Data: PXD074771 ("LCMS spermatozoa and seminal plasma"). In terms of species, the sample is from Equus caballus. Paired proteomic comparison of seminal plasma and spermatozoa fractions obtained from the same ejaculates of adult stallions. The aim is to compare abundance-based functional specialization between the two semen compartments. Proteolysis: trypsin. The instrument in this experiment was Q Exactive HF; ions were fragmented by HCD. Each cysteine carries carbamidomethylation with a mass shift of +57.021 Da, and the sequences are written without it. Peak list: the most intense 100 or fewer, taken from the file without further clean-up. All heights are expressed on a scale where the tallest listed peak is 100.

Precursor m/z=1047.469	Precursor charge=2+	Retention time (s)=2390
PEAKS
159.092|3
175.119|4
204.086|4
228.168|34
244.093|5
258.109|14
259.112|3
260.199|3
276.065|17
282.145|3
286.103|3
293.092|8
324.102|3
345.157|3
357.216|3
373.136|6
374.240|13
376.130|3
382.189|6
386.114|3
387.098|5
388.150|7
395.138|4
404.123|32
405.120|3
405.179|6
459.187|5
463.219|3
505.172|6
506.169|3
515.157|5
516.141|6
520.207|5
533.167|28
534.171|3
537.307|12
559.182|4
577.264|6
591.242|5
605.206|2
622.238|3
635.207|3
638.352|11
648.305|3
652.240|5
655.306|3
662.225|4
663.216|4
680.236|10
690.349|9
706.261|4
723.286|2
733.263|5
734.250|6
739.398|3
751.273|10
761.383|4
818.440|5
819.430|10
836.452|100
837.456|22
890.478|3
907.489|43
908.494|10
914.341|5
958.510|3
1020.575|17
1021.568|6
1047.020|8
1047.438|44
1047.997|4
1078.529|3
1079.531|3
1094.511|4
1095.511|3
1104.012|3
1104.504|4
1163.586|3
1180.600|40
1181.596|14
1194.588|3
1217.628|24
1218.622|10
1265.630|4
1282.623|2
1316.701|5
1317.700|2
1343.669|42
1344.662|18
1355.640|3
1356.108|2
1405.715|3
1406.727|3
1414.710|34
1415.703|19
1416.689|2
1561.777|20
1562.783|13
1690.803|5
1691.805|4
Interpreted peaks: int. DQ at 244.09, int. QE at 258.11, int. QE+i at 259.11, y2 at 260.20, b2 at 276.07, int. YC at 324.10, int. CLA at 345.16, y3-NH3 at 357.22, int. DQE at 373.14, y3 at 374.24, a3 at 376.13, b3-H2O at 386.11, b3-NH3 at 387.10, int. AYC at 395.14, b3 at 404.12, int. QEF at 405.18, int. PTTY at 463.22, a4 at 505.17, b4-H2O at 515.16, b4-NH3 at 516.14, int. DQEF at 520.21, b4 at 533.17, b4+i at 534.17, y4 at 537.31, int. PTTYN at 577.26, y5 at 638.35, a5 at 652.24, b5-H2O at 662.23, b5-NH3 at 663.22, b5 at 680.24, int. PTTYNL at 690.35, b6-H2O at 733.26, b6-NH3 at 734.25, y6 at 739.40, b6 at 751.27, y7-H2O at 818.44, y7-NH3 at 819.43, y7 at 836.45, y7+i at 837.46, y8 at 907.49, y8+i at 908.49, b7 at 914.34, y9 at 1020.58, y10-NH3 at 1163.59, y10 at 1180.60, y10+i at 1181.60, y11 at 1343.67, y11+i at 1344.66, y12 at 1414.71, y12+i at 1415.70, y13 at 1561.78, y13+i at 1562.78, y14 at 1690.80, y14+i at 1691.81
Top candidate: CDQEFAYCLAPTTYNLK (high)
Modifications: only the fixed ones
Explained intensity: 72%
Cleavages seen: 14 of 16
Observed mass: 2092.923 Da
Order taken from the database: C1-D2, L16-K17